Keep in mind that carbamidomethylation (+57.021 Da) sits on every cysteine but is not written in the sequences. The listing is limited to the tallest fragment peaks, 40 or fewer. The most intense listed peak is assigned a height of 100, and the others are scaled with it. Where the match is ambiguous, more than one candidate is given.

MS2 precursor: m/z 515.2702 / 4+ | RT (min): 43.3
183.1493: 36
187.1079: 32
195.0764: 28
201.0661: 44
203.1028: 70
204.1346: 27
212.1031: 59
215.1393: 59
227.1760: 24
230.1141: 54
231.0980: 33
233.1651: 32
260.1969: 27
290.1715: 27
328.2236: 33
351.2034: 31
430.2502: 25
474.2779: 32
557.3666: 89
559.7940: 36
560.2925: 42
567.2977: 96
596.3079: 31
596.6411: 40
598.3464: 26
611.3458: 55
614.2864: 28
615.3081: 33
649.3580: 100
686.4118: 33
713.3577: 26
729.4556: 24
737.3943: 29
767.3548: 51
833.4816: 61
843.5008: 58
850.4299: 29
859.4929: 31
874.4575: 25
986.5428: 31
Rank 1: GLTSPCKDINTFIHGNKR (prob. 0.60); another sequence or form (prob. 0.40)
Observed mass: 2057.052 Da
Marked peaks: {"474.28": "y4", "611.35": "y5", "850.43": "y14 2+", "567.30": "y14 3+", "596.31": "y15 3+", "596.64": "y15 3+ isotope"}

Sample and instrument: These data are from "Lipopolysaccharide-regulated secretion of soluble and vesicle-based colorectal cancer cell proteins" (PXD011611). This sample is of Homo sapiens origin. Recorded for this sample: health: colorectal cancer. Digest: trypsin. Measured on Q Exactive (HCD).